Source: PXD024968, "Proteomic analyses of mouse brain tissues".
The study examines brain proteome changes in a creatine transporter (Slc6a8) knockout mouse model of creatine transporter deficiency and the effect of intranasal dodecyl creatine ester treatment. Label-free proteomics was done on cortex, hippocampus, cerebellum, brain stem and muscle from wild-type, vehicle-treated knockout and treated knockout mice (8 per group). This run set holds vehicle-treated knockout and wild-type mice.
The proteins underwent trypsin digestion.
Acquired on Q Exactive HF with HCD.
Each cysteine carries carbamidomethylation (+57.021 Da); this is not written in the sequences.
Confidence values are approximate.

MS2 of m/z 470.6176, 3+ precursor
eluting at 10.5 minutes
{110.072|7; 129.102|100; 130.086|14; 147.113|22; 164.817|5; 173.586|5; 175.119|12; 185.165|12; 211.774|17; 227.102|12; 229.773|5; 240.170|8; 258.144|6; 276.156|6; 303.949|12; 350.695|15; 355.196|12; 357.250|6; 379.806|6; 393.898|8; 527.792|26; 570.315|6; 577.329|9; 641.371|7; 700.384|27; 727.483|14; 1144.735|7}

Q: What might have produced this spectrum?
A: KKVPEKPEVVEK
Confidence: 99%

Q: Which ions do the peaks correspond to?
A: 129.102 b2^2+; 130.086 y1-NH3; 147.113 y1; 227.102 int(PE); 240.170 b2-NH3; 258.144 y2-H2O; 276.156 y2; 350.695 y6^2+; 355.196 int(PEK); 527.792 y9^2+; 577.329 y10^2+; 641.371 y11^2+; 700.384 y6